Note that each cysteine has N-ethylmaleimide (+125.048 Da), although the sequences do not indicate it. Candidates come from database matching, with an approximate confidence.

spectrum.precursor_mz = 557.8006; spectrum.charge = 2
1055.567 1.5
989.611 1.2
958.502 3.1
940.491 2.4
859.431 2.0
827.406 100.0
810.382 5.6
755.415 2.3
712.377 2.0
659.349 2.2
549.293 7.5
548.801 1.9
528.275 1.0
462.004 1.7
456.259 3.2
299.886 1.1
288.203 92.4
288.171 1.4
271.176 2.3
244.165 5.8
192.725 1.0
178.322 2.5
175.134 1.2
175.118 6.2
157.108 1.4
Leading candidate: RVAEGGAADIR
P(correct): 99%
Lower-ranked matches: none
PTMs: none; Molecular formula: C45H79N17O16; Precursor error: -2.2 ppm; Explained intensity: 92%; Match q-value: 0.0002; Residues the ladder does not order: A3-E4, G5-A8
Labelled peaks:
y1 +R 175.12
y2 +I 288.20
y7 659.35
y9 +AE 859.43
y10 +V 958.50
b4 456.26
b8 712.38
b9 +D 827.41
b10 +I 940.49
y1-H2O 157.11
y2-NH3 271.18
y5-NH3 528.28
b9-NH3 810.38
p-H2O²⁺ 548.80
p-NH3²⁺ 549.29

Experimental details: Organisms in this study: Yarrowia lipolytica and Rhodotorula toruloides. Recorded for this sample: strain: IFO0880; material: cells; method: label-free data-dependent acquisition, Orbitrap Fusion Lumos. The proteins underwent trypsin digestion. Fragmentation was carried out by HCD.